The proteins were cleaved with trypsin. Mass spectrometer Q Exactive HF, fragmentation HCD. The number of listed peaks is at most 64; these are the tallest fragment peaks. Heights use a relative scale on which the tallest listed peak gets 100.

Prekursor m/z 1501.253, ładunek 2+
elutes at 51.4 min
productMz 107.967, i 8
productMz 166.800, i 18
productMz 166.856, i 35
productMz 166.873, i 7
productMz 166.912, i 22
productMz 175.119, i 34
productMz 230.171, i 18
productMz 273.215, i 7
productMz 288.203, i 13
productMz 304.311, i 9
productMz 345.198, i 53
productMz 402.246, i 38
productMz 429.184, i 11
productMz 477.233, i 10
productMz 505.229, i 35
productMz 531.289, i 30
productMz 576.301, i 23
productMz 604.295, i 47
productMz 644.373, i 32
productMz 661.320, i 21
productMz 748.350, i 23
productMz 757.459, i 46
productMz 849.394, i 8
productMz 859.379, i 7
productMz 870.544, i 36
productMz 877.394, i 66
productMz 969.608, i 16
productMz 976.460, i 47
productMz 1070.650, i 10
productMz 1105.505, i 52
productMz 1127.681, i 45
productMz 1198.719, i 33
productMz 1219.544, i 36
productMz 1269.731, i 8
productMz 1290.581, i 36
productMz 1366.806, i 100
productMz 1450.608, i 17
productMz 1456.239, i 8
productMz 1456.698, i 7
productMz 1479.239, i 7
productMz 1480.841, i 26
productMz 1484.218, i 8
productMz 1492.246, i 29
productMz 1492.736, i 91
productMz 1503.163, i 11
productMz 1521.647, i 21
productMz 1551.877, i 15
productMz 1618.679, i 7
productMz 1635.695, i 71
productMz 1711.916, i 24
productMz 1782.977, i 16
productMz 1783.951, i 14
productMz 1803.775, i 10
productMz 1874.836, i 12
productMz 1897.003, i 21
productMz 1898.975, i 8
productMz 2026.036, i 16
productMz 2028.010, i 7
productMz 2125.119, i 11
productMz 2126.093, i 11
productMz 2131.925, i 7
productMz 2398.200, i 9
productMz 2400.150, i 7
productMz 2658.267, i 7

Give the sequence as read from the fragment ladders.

A precursor at m/z 1501.253 with charge 2+ means a neutral mass of 3000.491 Da.

y series, read from the C-terminus, starting from water plus a proton (19.018):
y1 175.119: +156.101 = R
y2 288.203: +113.084 = L/I
y3 402.246: +114.043 = N
y4 531.289: +129.043 = E
y5 644.373: +113.084 = L/I
y6 757.459: +113.086 = L/I
y7 870.544: +113.085 = L/I
y8 969.608: +99.064 = V
y9 1070.650: +101.042 = T
y10 1127.681: +57.031 = G
y11 1198.719: +71.038 = A
y13 1366.806: +168.087 = a gap consistent with A + P
y14 1480.841: +114.035 = N
y15 1551.877: +71.036 = A
y16 1711.916: +160.039 = C(+57.02)
y18 1897.003: +185.087 = a gap consistent with A + N, or G + Q
y19 2026.036: +129.033 = E
y20 2125.119: +99.083 = V
y ion 2398.200: +273.081 = an unresolved gap
Gap between the last y ion and the whole peptide (MH+): 603.30 = an unresolved gap

b series, N-terminal residue first, counted from a proton (1.007):
b1 345.198: +344.191 = D with the terminal +229.16
b2 505.229: +160.031 = C(+57.02)
b3 604.295: +99.066 = V
b4 661.320: +57.025 = G
b5 748.350: +87.030 = S
b6 877.394: +129.044 = E
b7 976.460: +99.066 = V
b8 1105.505: +129.045 = E
b9 1219.544: +114.039 = N
b10 1290.581: +71.037 = A
b11 1450.608: +160.027 = C(+57.02)
b12 1521.647: +71.039 = A
b13 1635.695: +114.048 = N
b15 1803.775: +168.080 = a gap consistent with A + P

Partial sequence: (+229.16)-DC(+57.02)VGSEVENAC(+57.02)AN{168.080}AGTVLLLENLR. Mass does not tell L from I, so L stands for either.

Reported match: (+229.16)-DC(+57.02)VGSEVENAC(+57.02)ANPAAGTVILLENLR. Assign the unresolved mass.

168.080 Da is PA, whose residues add up to 168.090.
Peptide mass: 3000.485 Da (calculated).

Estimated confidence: almost certain
What each peak is: 175.119 y1; 230.171 intact tag; 288.203 y2; 345.198 b1; 402.246 y3; 477.233 a2; 505.229 b2; 531.289 y4; 576.301 a3; 604.295 b3; 644.373 y5; 661.320 b4; 748.350 b5; 757.459 y6; 849.394 a6; 859.379 b6-H2O; 870.544 y7; 877.394 b6; 969.608 y8; 976.460 b7; 1070.650 y9; 1105.505 b8; 1127.681 y10; 1198.719 y11; 1219.544 b9; 1290.581 b10; 1366.806 y13; 1450.608 b11; 1480.841 y14; 1492.246 precursor-H2O^2; 1492.736 precursor-NH3^2; 1521.647 b12; 1551.877 y15; 1618.679 b13-NH3; 1635.695 b13; 1711.916 y16; 1803.775 b15; 1874.836 b16; 1897.003 y18; 2026.036 y19; 2125.119 y20; 2398.200 y23